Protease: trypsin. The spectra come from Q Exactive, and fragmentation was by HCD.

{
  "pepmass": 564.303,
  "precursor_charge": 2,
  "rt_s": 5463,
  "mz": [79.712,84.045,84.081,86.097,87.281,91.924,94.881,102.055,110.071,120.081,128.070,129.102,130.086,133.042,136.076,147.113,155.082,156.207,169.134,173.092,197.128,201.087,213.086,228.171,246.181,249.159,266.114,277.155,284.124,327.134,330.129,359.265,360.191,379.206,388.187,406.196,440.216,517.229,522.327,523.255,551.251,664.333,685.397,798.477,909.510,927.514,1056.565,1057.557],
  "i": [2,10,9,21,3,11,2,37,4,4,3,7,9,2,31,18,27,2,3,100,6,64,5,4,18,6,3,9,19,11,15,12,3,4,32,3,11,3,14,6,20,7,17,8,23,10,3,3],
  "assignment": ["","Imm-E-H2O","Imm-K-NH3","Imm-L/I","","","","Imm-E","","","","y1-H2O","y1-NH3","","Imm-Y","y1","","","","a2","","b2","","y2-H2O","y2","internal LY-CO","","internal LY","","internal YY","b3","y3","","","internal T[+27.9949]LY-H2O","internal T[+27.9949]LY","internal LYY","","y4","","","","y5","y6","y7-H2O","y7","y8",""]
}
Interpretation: AET[+27.9949]LYYIVK
Probability: 0.90
Also possible: nothing close
Formula: C54H82N10O16
Matched intensity: 78%
Cleavages seen: 8 of 8
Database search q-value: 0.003
Neutral mass: 1126.591 Da
Residues whose order the peaks leave open: none